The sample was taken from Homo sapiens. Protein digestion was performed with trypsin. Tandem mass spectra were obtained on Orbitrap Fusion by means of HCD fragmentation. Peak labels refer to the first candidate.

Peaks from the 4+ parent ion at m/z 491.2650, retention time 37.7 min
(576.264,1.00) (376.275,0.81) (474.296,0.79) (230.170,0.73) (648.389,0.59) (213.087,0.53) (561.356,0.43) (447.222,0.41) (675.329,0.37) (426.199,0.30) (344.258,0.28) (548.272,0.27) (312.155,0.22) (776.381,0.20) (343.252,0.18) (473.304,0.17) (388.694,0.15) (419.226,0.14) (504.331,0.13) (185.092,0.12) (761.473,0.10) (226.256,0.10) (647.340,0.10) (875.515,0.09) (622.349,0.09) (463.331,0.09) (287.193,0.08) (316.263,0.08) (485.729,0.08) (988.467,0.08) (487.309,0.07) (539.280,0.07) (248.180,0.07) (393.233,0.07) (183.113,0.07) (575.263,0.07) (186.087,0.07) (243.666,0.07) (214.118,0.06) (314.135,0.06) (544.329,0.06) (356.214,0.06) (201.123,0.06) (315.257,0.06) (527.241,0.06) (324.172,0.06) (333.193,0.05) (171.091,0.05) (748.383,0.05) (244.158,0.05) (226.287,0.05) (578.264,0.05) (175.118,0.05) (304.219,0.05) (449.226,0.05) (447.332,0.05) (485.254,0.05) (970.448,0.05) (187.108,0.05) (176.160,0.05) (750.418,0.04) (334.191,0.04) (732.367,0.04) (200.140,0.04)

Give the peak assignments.
  376.275 y1 +K[+229.1629]
  504.331 y2 +Q
  561.356 y3 +G
  648.389 y4 +S
  761.473 y5 +I
  875.515 y6 +N
  287.193 b1 +[+229.1629]-G
  447.222 b2 +C[+57.0215]
  576.264 b3 +E
  675.329 b4 +V
  776.381 b5 +T
  988.467 b7 +PD
  487.309 y2-17
  244.158 y2-17^2
  544.329 y3-17
  970.448 b7-18
  419.226 a2
  548.272 a3
  647.340 a4
  748.383 a5
  183.113 internal VT-18
  185.092 internal PD-28
  186.087 internal GQ
  201.123 internal VT
  213.087 internal PD
  214.118 internal VN
  312.155 internal PDV
  314.135 internal TPD
  426.199 internal PDVN
  539.280 internal PDVNI
  230.170 tag ion

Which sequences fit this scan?
[+229.1629]-GC[+57.0215]EVTPDVNISGQK[+229.1629] (0.99)